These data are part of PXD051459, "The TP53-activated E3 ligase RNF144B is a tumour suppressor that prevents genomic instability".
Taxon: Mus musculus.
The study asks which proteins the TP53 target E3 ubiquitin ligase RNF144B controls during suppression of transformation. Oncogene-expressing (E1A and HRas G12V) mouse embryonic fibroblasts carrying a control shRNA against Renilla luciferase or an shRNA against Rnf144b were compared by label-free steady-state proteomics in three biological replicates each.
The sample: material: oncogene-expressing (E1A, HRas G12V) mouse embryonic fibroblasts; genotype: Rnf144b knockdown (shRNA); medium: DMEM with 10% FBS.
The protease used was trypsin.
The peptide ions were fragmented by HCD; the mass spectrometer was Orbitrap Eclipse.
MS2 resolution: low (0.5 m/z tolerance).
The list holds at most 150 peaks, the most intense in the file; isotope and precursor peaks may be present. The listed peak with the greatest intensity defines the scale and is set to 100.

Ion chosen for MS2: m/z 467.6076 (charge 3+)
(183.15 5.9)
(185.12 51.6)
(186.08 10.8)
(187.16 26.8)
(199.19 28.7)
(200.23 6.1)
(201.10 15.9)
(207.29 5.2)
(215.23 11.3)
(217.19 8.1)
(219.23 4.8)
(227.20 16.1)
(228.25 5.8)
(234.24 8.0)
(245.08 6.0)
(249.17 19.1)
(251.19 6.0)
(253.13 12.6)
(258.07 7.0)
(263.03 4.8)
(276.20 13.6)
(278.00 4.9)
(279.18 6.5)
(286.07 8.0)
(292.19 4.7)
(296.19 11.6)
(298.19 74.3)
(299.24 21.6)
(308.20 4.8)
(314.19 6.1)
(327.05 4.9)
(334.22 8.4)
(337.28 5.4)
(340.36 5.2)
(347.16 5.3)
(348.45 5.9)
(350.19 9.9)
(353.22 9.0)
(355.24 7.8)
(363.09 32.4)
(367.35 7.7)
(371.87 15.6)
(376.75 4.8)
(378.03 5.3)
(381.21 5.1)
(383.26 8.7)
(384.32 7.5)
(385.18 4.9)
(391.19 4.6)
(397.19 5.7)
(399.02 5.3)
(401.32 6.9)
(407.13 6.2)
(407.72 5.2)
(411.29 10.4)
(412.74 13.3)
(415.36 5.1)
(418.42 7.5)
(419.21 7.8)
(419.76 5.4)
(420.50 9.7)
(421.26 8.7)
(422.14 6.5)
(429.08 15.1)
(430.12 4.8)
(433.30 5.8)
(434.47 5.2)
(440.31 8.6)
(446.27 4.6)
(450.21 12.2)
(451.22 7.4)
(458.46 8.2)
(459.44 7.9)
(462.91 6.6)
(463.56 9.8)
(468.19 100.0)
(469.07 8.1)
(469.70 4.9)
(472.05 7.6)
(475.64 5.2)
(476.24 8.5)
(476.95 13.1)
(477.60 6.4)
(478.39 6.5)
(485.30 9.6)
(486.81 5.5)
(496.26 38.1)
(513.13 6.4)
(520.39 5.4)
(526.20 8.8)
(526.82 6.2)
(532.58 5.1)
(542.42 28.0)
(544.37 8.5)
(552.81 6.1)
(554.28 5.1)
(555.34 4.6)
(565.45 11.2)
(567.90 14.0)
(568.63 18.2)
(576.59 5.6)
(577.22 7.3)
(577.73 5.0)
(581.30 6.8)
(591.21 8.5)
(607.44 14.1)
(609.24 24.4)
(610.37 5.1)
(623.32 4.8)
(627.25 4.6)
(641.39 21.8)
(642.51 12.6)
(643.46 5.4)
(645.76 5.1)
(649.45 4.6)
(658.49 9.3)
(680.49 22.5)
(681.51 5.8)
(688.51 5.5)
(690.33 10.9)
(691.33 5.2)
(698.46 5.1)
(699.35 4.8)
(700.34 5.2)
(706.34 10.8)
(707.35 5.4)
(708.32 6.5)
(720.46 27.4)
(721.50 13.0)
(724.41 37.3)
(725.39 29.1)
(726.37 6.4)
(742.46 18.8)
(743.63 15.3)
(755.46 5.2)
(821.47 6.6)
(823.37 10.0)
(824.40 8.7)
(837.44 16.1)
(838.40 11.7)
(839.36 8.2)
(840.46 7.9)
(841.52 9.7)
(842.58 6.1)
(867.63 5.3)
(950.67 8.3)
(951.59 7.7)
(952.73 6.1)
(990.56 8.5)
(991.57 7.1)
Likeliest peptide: ALLLPGHHLVTVM (prob. 0.98)
Modifications: none | Elemental formula: C65H109N17O15S | Calculated mass: 1399.8010 Da | Bonds covered: 7 of 12 | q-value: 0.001 | Precursor neutral mass: 1399.801 Da | Order not fixed by the main ion series: A1-L2, P5-G6, V10-T11, V12-M13
Peak assignments:
185.12: b2
249.17: y2
298.19: b3
350.19: y3 or y6(2+)
411.29: b4
420.50: b8(2+)
476.95: b9(2+)
496.26: y9(2+)
565.45: b6
609.24: y11(2+)
990.56: y9